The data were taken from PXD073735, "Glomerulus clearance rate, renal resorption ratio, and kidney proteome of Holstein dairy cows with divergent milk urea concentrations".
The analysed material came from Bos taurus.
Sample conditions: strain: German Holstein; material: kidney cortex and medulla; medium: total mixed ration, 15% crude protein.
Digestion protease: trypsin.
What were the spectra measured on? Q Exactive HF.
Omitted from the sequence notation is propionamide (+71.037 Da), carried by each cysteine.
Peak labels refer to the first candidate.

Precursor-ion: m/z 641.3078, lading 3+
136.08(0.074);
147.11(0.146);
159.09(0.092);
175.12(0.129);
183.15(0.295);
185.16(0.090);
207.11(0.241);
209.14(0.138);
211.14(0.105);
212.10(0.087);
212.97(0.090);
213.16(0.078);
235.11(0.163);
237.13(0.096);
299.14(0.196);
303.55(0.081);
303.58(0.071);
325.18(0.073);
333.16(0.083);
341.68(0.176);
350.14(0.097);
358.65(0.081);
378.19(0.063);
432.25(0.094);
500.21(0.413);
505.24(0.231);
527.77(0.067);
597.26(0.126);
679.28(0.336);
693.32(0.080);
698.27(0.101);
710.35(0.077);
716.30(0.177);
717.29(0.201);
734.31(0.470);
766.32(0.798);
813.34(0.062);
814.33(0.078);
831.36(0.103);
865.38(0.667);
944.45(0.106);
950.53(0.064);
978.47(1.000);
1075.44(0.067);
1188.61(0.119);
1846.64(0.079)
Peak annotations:
ion	m/z
y1 +K	147.11
y4 +GWD	505.24
y5 +C	679.28
y6 +S	766.32
y7 +V	865.38
y8 +I	978.47
y10 +PI	1188.61
b2 +FS	235.11
b7	734.31
b8 +P	831.36
b9 +I	944.45
b7-H2O	716.30
b7-NH3	717.29
b8-NH3	814.33
a2	207.11
int. PI-CO	183.15
int. IV-CO	185.16
int. PI	211.14
int. PN	212.10
int. IV	213.16
int. SPN	299.14
int. NPI	325.18
int. PNSSN	500.21
int. PNSSNP	597.26
Imm-W	159.09
Rank 1: FSPNSSNPIIVSCGWDK, 99%
Elemental formula: C85H128N22O27S | Monoisotopic mass: 1920.9040 Da | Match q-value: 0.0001 | Source protein: Small ribosomal subunit protein RACK1 (RACK1, P63243) | Residues: 156-172 | Measured neutral mass: 1920.902 Da